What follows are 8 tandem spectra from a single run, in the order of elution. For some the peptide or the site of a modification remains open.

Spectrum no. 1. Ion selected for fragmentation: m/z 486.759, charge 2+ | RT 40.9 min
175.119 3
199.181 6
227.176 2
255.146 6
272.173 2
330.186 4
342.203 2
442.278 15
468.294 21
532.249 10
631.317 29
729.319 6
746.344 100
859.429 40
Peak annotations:
ion	m/z
y1	175.12
a2	199.18
b2	227.18
b3	342.20
y4	532.25
y5	631.32
y6-NH3	729.32
y6	746.34
y7	859.43
Sequence: LLDVN(+0.98)NQR 45%; else LLDVNNQ(+0.98)R 30%; else LLDVNN(+0.98)QR 25%
Same sequence; the site is what is uncertain.

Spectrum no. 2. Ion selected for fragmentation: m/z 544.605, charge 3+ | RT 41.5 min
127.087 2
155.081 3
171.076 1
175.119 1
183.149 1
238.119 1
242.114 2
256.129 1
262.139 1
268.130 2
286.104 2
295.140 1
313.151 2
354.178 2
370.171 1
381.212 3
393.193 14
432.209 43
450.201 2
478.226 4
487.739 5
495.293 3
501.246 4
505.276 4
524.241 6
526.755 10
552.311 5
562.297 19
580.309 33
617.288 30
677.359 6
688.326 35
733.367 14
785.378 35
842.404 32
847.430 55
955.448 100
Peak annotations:
ion	m/z
a2	127.09
b2	155.08
internal P(+15.99)G	171.08
b3-H2O	238.12
internal QP(+15.99)	242.11
b3	256.13
y2	262.14
internal GPP(+15.99)	268.13
internal P(+15.99)GD	286.10
b4-H2O	295.14
b4	313.15
internal PAGQ	354.18
internal AGQP(+15.99)	370.17
internal IGPP(+15.99)	381.21
y8(2+)	393.19
y4	432.21
y10(2+)	478.23
b6-H2O	505.28
y11(2+)	526.76
a7	552.31
b7-H2O	562.30
b7	580.31
y6	617.29
b8	677.36
y7	688.33
y8	785.38
y9	842.40
b10	847.43
y10	955.45
Sequence: GPTGPIGPP(+15.99)GPAGQP(+15.99)GDK 75%

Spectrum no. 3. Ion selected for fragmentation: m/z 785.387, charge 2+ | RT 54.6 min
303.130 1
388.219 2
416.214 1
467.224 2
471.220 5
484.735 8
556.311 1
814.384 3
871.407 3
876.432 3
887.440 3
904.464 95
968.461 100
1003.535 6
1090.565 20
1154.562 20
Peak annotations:
ion	m/z
b4	303.13
a5	388.22
b5	416.21
y10(2+)	484.74
y8	814.38
y9	871.41
y10-CH4SO	904.46
y10	968.46
y11-CH4SO	1003.54
y12-CH4SO	1090.57
Sequence: STGGISVPGPM(+15.99)GPSGPR 20%; else STGGISVPGP(+15.99)MGPSGPR 5%; else STGGISVPGPMGP(+15.99)SGPR 5%; else STGGISVPGPMGPSGP(+15.99)R 5%
Same sequence; the site is what is uncertain.

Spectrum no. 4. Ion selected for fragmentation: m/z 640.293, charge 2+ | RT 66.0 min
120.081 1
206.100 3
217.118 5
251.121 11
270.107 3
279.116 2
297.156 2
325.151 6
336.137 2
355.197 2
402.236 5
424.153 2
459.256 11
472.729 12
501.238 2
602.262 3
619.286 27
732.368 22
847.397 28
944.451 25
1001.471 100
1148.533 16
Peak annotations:
ion	m/z
F immonium	120.08
a2	251.12
internal GPD	270.11
b2	279.12
b3	336.14
y4	402.24
y5	459.26
y9(2+)	472.73
y10(2+)	501.24
y6-NH3	602.26
y6	619.29
y7	732.37
y8	847.40
y9	944.45
y10	1001.47
y11	1148.53
Sequence: MFGPDIC(+57.02)GPGTK 99%
Molecular formula: C55H86N14O17S2
Cleavages seen: 8 of 11

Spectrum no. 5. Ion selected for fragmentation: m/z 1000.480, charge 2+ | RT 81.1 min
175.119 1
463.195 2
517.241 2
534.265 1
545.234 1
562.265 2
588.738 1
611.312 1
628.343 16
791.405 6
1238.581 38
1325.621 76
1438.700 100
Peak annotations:
ion	m/z
y1	175.12
b4	463.20
a5	534.27
b5-NH3	545.23
b5	562.27
y6-NH3	611.31
y6	628.34
y7	791.41
y12	1238.58
y13	1325.62
y14	1438.70
Sequence: YANNVLSGGTTMYPGIADR 90%
Molecular formula: C86H134N24O29S
Cleavages seen: 7 of 18

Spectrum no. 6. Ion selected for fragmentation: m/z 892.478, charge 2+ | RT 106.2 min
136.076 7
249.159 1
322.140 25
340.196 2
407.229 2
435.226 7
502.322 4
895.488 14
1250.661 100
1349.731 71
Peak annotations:
ion	m/z
Y immonium	136.08
b3	322.14
a4	407.23
b4	435.23
y4	502.32
y7	895.49
y11	1250.66
y12	1349.73
Sequence: TGYIVGANIETYLLEK 90%
Molecular formula: C82H130N18O26
Cleavages seen: 5 of 15

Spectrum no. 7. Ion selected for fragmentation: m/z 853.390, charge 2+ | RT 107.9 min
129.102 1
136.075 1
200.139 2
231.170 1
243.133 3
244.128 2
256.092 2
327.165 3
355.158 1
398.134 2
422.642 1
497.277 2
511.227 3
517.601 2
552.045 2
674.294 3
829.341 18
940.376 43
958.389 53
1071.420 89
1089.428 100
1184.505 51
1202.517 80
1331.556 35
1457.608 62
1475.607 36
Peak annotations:
ion	m/z
Y immonium	136.08
y2	231.17
internal IE	243.13
internal SGV	244.13
b4-H2O	398.13
b7	829.34
b8-H2O	940.38
b8	958.39
b9-H2O	1071.42
b9	1089.43
b10-H2O	1184.51
b10	1202.52
b11	1331.56
b13-H2O	1457.61
b13	1475.61
Sequence: EGNDLYHEMIESGVI 85%
Molecular formula: C73H112N18O27S
Cleavages seen: 6 of 14

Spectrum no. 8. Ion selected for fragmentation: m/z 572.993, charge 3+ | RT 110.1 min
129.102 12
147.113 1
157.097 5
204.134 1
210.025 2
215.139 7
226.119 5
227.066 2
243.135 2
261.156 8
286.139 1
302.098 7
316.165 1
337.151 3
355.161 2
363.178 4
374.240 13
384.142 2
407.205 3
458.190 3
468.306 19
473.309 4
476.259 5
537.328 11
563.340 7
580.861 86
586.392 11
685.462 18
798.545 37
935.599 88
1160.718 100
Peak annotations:
ion	m/z
a1	129.10
y1	147.11
b1	157.10
y2	204.13
internal PQ	226.12
y3	261.16
b2	286.14
internal EDG	302.10
internal PQH	363.18
y4	374.24
b4	458.19
y9(2+)	468.31
y5	473.31
internal PQHL	476.26
y11(2+)	580.86
y6	586.39
y7	685.46
y8	798.55
y9	935.60
y11	1160.72
Sequence: (+43.01)-IEDGVPQHLVLVLGGK 85%
Molecular formula: C77H129N21O23
Cleavages seen: 13 of 15

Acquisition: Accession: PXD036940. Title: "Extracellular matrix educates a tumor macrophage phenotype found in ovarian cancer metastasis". Species sampled: Homo sapiens. Protease for the digest: trypsin. Source instrument: Q Exactive.